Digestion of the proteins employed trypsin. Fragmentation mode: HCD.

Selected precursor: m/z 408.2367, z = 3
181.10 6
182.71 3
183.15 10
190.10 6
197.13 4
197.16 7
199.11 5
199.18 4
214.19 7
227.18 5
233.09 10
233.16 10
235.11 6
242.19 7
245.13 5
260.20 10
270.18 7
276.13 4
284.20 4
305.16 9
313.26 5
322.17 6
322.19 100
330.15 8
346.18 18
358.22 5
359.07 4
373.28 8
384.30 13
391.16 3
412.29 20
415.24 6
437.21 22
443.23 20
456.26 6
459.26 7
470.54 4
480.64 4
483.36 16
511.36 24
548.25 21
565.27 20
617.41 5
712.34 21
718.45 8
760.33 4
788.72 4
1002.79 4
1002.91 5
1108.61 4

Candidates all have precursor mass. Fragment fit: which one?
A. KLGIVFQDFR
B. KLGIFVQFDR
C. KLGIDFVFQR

The answer is A. A count of matched b and y ions gives 7 for A, 4 for B and 2 for C.

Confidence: almost certain, 99%
Fragment ions: y2 = 322.19 | y3 = 437.21 | y4 = 565.27 | y5 = 712.34 | b2 = 242.19 | b4 = 412.29 | b5 = 511.36 | y2-NH3 = 305.16 | y4-NH3 = 548.25 | a2 = 214.19 | a4 = 384.30 | a5 = 483.36 | internal GIV = 270.18 | internal FQ = 276.13 | internal LGI = 284.20 | internal FQD = 391.16